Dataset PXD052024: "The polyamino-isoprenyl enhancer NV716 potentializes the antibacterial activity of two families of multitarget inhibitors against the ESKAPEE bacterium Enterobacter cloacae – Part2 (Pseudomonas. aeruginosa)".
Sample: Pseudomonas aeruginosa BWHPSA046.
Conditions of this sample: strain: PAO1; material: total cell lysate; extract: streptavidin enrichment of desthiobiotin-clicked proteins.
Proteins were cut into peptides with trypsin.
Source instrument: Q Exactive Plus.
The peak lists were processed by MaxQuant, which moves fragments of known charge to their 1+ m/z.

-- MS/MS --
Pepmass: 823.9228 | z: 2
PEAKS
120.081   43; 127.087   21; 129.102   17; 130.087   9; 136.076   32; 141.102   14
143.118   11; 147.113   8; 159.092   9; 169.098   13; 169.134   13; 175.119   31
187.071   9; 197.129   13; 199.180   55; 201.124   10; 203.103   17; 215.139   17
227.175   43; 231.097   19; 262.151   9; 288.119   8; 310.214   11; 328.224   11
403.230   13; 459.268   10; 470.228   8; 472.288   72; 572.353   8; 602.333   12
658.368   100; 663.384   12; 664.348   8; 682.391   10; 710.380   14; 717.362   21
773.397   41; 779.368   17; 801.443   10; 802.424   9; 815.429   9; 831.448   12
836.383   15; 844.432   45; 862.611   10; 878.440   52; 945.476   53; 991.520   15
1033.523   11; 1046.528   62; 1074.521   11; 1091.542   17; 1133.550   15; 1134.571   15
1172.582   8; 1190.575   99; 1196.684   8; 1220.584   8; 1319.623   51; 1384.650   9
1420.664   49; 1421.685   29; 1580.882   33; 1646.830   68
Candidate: ILTEGSTTADWPLSR
Est. probability: 99%
PTMs: none | Chemical formula: C72H115N19O25 | Intensity explained: 61% | Cleavages seen: 12 of 14 | Precursor neutral mass: 1645.831 Da | Order taken from the database: P12-L13
Interpreted peaks: immonium W at 159.09, y1 at 175.12, EG internal at 187.07, LT-H2O internal at 197.13, a2 at 199.18, LS internal at 201.12, TT internal at 203.10, LT internal at 215.14, b2 at 227.18, TE internal at 231.10, y2 at 262.15, TEG internal at 288.12, b3-H2O at 310.21, b3 at 328.22, y4 at 472.29, y5 at 658.37, y6 at 773.40, y7 at 844.43, y8 at 945.48, y9 at 1046.53, y10 at 1133.55, y11-H2O at 1172.58, y11 at 1190.58, y12 at 1319.62, y13 at 1420.66, precursor at 1646.83